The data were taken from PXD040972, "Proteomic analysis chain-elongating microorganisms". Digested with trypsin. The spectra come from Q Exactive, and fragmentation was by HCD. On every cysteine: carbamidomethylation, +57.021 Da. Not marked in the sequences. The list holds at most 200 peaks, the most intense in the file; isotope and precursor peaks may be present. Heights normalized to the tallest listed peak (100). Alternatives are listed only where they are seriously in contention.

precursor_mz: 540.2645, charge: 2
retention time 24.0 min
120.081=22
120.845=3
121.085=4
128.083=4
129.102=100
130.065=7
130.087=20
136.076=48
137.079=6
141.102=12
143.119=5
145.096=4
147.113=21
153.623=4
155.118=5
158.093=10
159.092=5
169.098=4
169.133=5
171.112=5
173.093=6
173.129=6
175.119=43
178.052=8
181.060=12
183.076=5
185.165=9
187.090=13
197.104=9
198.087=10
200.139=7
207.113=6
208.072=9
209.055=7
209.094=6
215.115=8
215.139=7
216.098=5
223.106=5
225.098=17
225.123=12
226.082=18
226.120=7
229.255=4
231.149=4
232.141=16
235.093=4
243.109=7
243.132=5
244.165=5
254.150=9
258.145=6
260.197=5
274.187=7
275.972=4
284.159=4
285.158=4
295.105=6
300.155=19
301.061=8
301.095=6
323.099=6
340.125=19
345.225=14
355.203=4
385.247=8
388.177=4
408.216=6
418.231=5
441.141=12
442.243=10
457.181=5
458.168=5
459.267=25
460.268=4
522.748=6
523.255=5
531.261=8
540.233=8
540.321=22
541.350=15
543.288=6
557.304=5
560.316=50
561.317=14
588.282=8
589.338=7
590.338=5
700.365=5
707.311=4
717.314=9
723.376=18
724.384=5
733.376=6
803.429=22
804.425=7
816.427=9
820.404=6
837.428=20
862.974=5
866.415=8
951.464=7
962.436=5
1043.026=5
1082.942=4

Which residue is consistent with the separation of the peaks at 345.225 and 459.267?
The interval measures 114.042 and matches asparagine (N), residue mass 114.043.

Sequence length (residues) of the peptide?
9 residues in total.

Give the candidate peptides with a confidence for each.
1. QNNYTNLGR (confidence 99%)

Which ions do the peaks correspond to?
{"560.316": "y5", "136.076": "immonium Y", "175.119": "y1", "459.267": "y4", "837.428": "y7", "340.125": "b3-17", "723.376": "y6", "226.082": "b2-17", "225.098": "b2-18", "232.141": "y2", "561.317": "y5 M+1", "345.225": "y3", "442.243": "y4-17", "158.093": "y1-17", "531.261": "precursor-18(2+)", "215.115": "a2", "243.109": "b2", "951.464": "y8", "137.079": "immonium Y M+1", "543.288": "y5-17", "724.384": "y6 M+1", "285.158": "int(NLG)", "460.268": "y4 M+1"}

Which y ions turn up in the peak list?
y1, y2, y3, y4, y5, y6, y7 and y8.